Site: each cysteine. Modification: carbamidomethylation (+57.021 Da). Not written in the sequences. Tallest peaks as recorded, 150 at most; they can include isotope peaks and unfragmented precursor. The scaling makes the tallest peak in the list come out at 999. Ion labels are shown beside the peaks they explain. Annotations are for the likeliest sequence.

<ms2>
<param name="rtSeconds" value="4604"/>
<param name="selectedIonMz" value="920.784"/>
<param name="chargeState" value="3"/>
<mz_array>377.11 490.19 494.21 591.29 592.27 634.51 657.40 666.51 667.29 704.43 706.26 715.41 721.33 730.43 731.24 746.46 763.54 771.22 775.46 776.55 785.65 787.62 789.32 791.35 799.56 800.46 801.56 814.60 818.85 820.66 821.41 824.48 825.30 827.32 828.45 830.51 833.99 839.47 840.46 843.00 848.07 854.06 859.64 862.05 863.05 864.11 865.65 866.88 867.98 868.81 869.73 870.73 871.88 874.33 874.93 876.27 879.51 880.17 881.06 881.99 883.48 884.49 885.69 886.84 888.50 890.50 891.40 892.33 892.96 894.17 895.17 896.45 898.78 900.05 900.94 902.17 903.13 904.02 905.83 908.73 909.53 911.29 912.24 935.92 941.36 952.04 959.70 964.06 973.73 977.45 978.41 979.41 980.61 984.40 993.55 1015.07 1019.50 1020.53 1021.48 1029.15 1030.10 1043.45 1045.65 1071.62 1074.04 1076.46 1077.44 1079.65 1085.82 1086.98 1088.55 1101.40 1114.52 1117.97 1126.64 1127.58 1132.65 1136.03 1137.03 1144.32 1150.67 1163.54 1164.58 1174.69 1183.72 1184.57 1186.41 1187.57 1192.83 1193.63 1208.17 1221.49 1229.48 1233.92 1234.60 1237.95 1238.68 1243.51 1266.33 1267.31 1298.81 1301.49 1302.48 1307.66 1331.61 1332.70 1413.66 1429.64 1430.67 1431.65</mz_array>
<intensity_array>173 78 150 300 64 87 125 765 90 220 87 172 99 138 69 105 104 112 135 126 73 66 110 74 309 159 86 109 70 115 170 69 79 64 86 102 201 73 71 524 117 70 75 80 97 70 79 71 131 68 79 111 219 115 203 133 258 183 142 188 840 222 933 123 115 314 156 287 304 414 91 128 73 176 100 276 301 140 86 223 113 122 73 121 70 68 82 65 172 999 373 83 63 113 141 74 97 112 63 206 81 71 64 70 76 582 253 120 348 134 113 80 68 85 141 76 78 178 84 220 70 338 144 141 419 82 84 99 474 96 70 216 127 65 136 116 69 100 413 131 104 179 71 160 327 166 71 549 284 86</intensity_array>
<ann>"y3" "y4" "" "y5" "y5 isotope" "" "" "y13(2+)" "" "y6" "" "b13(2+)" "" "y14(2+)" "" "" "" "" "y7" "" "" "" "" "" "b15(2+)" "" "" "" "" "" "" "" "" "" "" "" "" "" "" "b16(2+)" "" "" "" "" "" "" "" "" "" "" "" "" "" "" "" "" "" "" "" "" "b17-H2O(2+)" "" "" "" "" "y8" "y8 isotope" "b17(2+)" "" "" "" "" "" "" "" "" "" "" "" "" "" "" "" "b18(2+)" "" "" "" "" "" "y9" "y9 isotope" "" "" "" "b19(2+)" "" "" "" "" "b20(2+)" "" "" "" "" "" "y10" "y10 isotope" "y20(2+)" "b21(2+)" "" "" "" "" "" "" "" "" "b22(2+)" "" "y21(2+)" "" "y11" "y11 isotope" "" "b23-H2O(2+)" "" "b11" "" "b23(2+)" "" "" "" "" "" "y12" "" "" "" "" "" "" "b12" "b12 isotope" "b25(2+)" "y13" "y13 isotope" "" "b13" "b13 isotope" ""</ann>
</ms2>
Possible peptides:
- GMDGLEVIHSFDQPASVSDALTITEK: very high, 99%
Modifications: none; Chemical formula: C119H190N30O43S; Theoretical neutral mass: 2759.3324 Da; Matched intensity: 45%; Cleavages seen: 16 of 25; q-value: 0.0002; Observed mass: 2759.330 Da; Stretches of unproven order: G1-L5, V7-F11, T24-E25

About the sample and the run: Proteins were subjected to digestion with trypsin. The fragments were produced by CID. Fragment m/z values are accurate only to about 0.5.